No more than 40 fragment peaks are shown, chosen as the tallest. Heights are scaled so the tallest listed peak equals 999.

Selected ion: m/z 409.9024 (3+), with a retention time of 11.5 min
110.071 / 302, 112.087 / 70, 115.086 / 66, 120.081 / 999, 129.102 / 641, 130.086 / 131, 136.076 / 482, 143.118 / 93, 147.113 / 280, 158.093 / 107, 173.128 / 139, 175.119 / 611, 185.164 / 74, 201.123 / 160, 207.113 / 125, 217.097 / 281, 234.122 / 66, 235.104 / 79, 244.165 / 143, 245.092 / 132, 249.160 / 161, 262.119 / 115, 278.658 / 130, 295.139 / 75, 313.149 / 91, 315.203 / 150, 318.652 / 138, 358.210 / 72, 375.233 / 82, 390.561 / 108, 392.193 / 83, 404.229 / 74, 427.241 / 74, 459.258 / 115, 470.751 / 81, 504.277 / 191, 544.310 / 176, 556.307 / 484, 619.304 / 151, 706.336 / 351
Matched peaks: y1 +R at 175.119, y3 +SL at 375.233, y4 +E at 504.277, b9^2 at 470.751, y1-NH3 at 158.093, y3-NH3 at 358.210, parent-NH3^3 at 404.229, R-NH3 immonium at 112.087
Candidates, best first:
* RRPTGGVESLR (0.90)
Monoisotopic mass: 1226.6844 Da; Mass error: +0.8 ppm; Measured neutral mass: 1226.685 Da

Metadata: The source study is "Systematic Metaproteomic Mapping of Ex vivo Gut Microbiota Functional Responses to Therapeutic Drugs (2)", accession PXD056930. Experimental condition: organism: human gut metagenome; material: feces (ex vivo cultured gut microbiota). Proteins were proteolysed with trypsin. Mass spectrometer: Orbitrap Exploris 480. Fragmentation method: HCD.